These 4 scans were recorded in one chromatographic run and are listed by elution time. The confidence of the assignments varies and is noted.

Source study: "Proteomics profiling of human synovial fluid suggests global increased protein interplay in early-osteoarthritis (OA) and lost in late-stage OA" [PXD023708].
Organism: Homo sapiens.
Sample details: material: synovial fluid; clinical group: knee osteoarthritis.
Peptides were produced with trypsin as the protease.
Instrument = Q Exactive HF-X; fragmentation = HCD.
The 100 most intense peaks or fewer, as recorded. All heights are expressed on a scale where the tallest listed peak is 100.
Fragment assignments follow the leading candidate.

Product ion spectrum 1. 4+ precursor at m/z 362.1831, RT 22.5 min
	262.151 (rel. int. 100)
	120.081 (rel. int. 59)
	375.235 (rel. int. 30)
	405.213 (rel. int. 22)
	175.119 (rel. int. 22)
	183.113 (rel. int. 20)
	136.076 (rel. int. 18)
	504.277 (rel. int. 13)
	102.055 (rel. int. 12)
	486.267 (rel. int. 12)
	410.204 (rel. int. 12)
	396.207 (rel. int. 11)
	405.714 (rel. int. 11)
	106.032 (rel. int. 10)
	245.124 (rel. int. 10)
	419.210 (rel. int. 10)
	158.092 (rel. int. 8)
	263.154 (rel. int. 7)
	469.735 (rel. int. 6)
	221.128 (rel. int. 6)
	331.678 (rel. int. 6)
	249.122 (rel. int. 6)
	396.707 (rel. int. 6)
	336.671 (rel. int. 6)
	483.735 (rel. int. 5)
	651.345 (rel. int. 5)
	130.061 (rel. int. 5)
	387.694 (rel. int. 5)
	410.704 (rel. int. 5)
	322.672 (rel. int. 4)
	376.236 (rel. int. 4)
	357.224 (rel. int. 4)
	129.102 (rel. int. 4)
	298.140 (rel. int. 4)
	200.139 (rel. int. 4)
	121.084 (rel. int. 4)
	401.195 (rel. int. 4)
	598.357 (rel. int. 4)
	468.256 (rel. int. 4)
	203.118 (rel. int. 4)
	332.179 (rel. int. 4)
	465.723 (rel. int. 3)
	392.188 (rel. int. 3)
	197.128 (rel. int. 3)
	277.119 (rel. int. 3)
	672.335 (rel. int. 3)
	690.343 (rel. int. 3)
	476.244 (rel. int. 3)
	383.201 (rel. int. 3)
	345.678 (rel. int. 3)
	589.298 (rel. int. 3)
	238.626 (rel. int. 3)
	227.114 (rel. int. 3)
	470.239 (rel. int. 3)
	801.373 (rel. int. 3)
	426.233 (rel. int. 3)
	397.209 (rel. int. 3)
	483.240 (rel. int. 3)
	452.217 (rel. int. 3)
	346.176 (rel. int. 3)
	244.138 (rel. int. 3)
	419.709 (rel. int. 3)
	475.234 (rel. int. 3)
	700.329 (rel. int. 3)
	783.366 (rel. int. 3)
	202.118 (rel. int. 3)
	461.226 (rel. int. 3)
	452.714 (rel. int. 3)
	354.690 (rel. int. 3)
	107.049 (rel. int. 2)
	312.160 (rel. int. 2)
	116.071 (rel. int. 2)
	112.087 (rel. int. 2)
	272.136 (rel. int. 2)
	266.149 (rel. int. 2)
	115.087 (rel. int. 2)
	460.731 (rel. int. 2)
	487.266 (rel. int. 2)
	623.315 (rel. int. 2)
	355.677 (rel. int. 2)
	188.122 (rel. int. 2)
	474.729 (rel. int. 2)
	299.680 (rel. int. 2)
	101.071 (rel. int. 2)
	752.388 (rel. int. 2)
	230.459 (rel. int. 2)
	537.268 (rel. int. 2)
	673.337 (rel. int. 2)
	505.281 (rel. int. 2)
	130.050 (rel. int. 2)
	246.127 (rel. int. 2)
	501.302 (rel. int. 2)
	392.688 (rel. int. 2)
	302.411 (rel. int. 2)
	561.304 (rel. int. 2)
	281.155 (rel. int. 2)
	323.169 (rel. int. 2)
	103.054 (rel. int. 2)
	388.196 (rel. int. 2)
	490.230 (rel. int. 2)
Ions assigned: 175.12 y1 | 262.15 y2 | 375.24 y3 | 188.12 y3++ | 504.28 y4 | 651.35 y5 | 752.39 y6 | 158.09 y1-NH3 | 244.14 y2-H2O | 245.12 y2-NH3 | 357.22 y3-H2O | 486.27 y4-H2O | 203.12 a2 | 221.13 int. TF-CO | 249.12 int. TF | 277.12 int. FE | 102.06 imm. E | 112.09 imm. R-NH3 | 120.08 imm. F | 136.08 imm. Y | 121.08 imm. F M+1 | 246.13 y2-NH3 M+1 | 263.15 y2 M+1 | 376.24 y3 M+1 | 487.27 y4-H2O M+1 | 505.28 y4 M+1
Candidate: VMDK[Carbamidomethyl]YTFELSR (speculative, 35%) / [Carbamidomethyl]-VMDKYTFELSR (speculative, 35%)
The site of the modification is ambiguous.

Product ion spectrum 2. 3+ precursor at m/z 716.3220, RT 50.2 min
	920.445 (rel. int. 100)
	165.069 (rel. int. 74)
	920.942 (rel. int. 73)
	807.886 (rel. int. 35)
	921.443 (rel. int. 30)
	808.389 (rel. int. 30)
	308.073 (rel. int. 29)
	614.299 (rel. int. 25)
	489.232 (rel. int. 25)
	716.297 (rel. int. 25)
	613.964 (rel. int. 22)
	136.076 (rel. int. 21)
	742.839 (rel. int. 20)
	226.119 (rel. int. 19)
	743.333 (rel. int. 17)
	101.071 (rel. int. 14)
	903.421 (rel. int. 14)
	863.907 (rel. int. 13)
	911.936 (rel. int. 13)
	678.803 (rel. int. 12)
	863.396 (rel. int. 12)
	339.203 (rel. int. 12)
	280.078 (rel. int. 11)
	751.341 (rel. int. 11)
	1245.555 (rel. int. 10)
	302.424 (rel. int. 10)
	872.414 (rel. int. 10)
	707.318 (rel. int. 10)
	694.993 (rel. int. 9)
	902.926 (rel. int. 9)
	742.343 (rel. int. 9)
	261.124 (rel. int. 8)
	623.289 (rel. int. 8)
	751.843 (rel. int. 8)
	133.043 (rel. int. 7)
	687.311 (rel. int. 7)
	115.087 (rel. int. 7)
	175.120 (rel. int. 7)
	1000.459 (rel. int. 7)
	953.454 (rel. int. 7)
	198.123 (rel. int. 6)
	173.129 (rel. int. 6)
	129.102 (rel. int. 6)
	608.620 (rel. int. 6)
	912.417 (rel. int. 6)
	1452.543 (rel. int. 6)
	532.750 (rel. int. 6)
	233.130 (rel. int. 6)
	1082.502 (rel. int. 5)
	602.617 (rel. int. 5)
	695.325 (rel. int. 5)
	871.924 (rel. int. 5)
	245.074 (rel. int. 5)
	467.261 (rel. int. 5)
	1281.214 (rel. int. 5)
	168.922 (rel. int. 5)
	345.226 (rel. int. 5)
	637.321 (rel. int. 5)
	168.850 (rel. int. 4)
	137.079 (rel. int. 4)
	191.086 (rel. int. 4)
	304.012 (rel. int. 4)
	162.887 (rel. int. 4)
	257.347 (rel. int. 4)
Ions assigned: 175.12 y1 | 345.23 y3 | 953.45 y8 | 1082.50 y9 | 1245.56 y10 | 623.29 y10++ | 687.31 y11++ | 751.34 y12++ | 807.89 y13++ | 871.92 y14++ | 920.45 y15++ | 613.96 y15+++ | 1000.46 y16++ | 308.07 b2 | 532.75 y9-H2O++ | 678.80 y11-NH3++ | 742.34 y12-H2O++ | 742.84 y12-NH3++ | 863.40 y14-NH3++ | 911.94 y15-NH3++ | 280.08 a2 | 198.12 int. PQ-CO | 226.12 int. PQ | 339.20 int. PQL | 467.26 int. PQLQ | 101.07 imm. Q | 133.04 imm. C(cam) | 136.08 imm. Y | 137.08 imm. Y M+1 | 614.30 y15+++ M+1 | 751.84 y12++ M+1 | 808.39 y13++ M+1 | 920.94 y15++ M+1 | 921.44 y15++ M+2
Candidate: M[Oxidation]C[Carbamidomethyl]PQLQQYEMH[Carbamidomethyl]GPEGLR (tentative, 55%) / M[Oxidation]C[Carbamidomethyl]PQLQQYEMHGPE[Carbamidomethyl]GLR (speculative, 10%) / M[Oxidation]C[Carbamidomethyl]PQLQQYEM[Carbamidomethyl]HGPEGLR (speculative, 10%)
The site of the modification is ambiguous.

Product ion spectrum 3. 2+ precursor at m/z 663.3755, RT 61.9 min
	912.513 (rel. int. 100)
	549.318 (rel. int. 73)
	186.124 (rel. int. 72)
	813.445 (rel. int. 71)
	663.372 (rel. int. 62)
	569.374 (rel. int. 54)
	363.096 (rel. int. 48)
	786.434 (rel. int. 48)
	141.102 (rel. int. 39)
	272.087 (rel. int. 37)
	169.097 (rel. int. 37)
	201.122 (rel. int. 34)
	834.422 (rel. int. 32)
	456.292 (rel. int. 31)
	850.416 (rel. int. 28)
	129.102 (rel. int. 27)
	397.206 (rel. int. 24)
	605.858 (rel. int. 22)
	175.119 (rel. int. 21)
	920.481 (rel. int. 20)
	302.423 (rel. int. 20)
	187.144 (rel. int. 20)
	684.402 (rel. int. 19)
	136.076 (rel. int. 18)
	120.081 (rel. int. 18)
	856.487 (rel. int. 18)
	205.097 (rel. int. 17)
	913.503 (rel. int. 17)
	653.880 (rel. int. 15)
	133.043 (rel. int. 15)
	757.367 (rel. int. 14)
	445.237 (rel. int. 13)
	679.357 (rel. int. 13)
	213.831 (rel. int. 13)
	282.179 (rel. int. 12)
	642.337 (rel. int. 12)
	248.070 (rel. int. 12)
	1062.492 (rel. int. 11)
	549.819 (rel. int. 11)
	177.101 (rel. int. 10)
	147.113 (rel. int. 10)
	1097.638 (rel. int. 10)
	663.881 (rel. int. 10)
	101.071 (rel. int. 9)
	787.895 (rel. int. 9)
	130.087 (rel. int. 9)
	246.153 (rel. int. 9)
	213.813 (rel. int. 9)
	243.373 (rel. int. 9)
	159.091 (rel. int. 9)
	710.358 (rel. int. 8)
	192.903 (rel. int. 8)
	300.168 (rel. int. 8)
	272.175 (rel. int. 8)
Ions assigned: 175.12 y1 | 246.15 y2 | 456.29 y4 | 569.37 y5 | 684.40 y6 | 813.45 y7 | 912.51 y8 | 1097.64 y9 | 549.32 y9++ | 605.86 y10++ | 642.34 b5 | 757.37 b6 | 397.21 b3-NH3 | 201.12 a2 | 663.37 prec++ | 282.18 int. PLA | 549.82 y9++ M+1
Candidate: DLK[Carbamidomethyl]VEDIPLAR (fair, 75%)

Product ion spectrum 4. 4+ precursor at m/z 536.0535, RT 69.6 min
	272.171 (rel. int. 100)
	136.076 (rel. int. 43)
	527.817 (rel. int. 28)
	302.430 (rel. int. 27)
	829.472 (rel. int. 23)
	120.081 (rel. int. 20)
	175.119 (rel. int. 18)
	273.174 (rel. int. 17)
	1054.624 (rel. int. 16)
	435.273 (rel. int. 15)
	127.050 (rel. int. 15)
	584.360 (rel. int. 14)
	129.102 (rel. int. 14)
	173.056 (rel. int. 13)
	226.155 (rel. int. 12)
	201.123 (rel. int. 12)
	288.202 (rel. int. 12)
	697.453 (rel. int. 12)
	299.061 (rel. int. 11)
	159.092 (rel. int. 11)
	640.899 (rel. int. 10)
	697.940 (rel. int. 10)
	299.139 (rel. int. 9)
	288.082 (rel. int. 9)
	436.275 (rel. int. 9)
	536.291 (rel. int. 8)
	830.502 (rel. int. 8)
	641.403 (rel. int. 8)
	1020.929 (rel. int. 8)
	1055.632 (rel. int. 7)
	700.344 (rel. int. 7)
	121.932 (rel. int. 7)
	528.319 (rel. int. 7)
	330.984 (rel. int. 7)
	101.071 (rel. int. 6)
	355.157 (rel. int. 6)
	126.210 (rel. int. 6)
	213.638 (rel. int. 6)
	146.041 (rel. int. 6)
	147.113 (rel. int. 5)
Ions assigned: 147.11 y1 | 829.47 y7 | 1054.62 y9 | 527.82 y9++ | 584.36 y10++ | 640.90 y11++ | 697.45 y12++ | 173.06 b2 | 288.08 b3 | 129.10 y1-H2O | 201.12 y2-NH3 | 528.32 y9++ M+1 | 641.40 y11++ M+1 | 1055.63 y9 M+1
Candidate: GDDITM[Oxidation]VLILPKPEK[Carbamidomethyl]SLAK (speculative, 35%)